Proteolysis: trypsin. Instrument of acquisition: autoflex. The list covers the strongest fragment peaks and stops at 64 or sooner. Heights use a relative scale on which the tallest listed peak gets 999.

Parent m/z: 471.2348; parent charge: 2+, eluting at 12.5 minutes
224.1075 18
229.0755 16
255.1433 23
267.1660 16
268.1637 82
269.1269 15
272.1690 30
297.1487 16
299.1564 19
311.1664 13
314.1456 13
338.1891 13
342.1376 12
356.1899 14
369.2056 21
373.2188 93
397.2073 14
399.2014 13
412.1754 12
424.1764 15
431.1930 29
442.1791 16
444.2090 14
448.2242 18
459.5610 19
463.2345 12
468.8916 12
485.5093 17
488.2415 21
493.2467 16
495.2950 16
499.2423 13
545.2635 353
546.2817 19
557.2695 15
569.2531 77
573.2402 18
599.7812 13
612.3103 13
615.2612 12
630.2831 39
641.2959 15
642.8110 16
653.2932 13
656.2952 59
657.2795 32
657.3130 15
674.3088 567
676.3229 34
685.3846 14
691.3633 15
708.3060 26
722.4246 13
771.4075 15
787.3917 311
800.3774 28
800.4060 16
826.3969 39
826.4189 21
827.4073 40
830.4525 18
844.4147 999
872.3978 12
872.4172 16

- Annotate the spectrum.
  y2 +PR 272.1690 | y3 +T 373.2188 | y4 +D 488.2415 | y5 +G 545.2635 | y6 +E 674.3088 | y7 +I 787.3917 | y8 +G 844.4147 | b3 +PGI 268.1637 | b4 +E 397.2073 | b6 +GD 569.2531 | y2-NH3 255.1433 | y3-NH3 356.1899 | y6-H2O 656.2952 | y6-NH3 657.2795 | y8-H2O 826.3969 | y8-H2O 13C 827.4073

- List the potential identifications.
  PGIEGDTPR (confidence 0.99)